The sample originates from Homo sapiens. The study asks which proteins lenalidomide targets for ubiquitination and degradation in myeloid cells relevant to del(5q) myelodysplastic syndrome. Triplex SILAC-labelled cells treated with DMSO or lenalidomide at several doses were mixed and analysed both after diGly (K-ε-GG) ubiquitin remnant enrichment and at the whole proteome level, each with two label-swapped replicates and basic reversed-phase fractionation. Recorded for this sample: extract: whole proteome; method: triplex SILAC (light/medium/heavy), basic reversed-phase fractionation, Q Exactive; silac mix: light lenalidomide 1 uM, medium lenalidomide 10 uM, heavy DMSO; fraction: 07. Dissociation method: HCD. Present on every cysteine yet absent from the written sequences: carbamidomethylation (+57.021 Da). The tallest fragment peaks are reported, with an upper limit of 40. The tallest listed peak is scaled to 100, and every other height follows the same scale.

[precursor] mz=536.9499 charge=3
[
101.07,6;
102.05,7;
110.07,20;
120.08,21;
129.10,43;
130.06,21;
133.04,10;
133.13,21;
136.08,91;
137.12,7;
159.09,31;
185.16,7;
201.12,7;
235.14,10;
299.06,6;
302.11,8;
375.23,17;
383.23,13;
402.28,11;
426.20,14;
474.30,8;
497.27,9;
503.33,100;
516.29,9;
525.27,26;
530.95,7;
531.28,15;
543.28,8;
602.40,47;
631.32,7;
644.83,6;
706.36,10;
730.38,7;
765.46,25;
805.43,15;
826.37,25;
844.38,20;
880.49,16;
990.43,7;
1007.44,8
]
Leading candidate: EGKEVWDYVTVRK (confident)
Elemental formula: C73H113N19O22 | Calculated mass: 1607.8308 Da | Protein match: Retinoid-inducible serine carboxypeptidase (SCPEP1, Q9HB40) | Protein positions: 35-47 | Order not shown by the fragments: E1-V5, V11-K13
Ion assignments:
503.33  y4+
136.08  imm(Y)
602.40  y5+
129.10  y1-H2O+
159.09  imm(W)
525.27  b5-H2O+
826.37  b7-H2O+
765.46  y6+
844.38  b7+
880.49  y7+
426.20  b4-H2O+
383.23  y6++
402.28  y3+
1007.44  b8+
543.28  b5+
302.11  internal WD
530.95  prec-H2O+++
102.05  a1+
201.12  internal VT